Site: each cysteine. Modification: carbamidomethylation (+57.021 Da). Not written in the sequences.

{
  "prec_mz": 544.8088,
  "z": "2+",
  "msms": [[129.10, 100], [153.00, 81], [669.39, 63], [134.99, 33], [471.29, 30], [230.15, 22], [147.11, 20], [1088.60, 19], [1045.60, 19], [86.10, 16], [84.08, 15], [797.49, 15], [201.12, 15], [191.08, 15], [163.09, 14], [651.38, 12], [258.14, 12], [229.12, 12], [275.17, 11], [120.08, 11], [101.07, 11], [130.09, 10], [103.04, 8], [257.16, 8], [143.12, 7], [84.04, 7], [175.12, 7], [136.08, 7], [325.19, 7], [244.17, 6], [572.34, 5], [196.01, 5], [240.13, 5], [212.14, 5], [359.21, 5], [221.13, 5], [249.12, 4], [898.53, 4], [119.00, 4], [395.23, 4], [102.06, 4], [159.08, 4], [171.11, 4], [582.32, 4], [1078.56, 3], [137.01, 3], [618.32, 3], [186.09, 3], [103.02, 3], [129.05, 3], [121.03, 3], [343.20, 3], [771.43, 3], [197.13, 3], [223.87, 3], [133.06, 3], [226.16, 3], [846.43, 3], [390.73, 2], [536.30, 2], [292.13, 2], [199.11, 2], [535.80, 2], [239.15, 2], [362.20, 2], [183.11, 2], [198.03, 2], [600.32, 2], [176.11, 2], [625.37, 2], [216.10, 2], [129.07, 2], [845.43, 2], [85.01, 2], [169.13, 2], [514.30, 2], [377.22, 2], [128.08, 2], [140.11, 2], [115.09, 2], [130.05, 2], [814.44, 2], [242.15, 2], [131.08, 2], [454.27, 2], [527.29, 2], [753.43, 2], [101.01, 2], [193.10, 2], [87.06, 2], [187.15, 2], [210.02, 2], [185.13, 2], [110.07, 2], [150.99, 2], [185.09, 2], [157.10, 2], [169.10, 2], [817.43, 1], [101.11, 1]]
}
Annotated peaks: {"84.04": "Q-17 immonium", "84.08": "K-17 immonium", "101.07": "Q immonium", "101.11": "K immonium", "120.08": "F immonium", "129.10": "y1-18", "130.09": "y1-17", "147.11": "y1", "163.09": "a1", "191.08": "b1", "257.16": "y2-18", "258.14": "y2-17", "275.17": "y2", "292.13": "b2", "325.19": "int PVQ", "390.73": "y7-17(2+)", "395.23": "int PTPV", "454.27": "y4-17", "471.29": "y4", "535.80": "prec-18(2+)", "536.30": "prec-17(2+)", "572.34": "y5", "600.32": "b5-18", "618.32": "b5", "651.38": "y6-18", "669.39": "y6", "797.49": "y7", "814.44": "b7", "898.53": "y8"}
Hits:
1) (carb)-FTKPTPVQK: very likely
Modified residues: carbamylation on the N-terminus; Calculated monoisotopic mass: 1087.6026 Da; Intensity explained: 50%; Bond coverage: 7 of 8; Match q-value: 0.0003; Residues the ladder does not order: P6-V7

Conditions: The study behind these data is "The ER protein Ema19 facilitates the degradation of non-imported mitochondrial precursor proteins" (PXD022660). The study covers Chlamydomonas reinhardtii and Saccharomyces cerevisiae. The protease here was trypsin. Tandem mass spectra were obtained on Q Exactive HF. Where isotope peaks gave a fragment's charge, it was converted to its singly charged m/z.